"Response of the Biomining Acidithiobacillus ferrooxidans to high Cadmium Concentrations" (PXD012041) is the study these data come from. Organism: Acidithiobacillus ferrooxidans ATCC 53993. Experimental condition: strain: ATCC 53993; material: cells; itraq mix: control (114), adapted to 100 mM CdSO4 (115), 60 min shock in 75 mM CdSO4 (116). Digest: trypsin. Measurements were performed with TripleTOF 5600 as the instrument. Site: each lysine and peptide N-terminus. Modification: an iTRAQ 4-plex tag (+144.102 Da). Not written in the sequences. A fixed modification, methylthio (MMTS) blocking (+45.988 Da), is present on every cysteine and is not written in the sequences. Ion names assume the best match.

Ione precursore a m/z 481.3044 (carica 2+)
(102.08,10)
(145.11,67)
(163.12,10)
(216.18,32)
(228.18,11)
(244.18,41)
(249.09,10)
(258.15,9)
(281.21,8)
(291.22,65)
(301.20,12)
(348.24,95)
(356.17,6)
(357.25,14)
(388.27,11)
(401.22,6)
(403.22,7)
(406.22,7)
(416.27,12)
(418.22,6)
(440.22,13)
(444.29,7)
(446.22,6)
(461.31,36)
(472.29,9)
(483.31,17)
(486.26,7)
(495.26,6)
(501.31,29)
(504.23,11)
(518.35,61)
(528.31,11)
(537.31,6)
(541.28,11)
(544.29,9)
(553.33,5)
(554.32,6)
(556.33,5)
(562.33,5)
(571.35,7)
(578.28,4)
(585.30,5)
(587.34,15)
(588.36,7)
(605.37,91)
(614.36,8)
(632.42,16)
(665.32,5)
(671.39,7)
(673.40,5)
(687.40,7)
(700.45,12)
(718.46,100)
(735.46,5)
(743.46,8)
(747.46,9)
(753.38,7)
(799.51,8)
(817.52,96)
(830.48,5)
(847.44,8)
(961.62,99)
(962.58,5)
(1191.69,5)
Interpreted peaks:
ion	m/z
y1 +K	291.22
y2 +G	348.24
y3 +L	461.31
y4 +G	518.35
y5 +S	605.37
y6 +L	718.46
b1 +V	244.18
b3 +LS	444.29
b4 +G	501.31
y6-H2O	700.45
b4-H2O	483.31
a1	216.18
prec	961.62
Interpretation: VLSGLGK (probable)
Monoisotopic mass: 960.6212 Da | Precursor mass error: -27.9 ppm | Intensity explained: 55% | Bond coverage: 6 of 6 | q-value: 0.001 | Measured neutral mass: 960.594 Da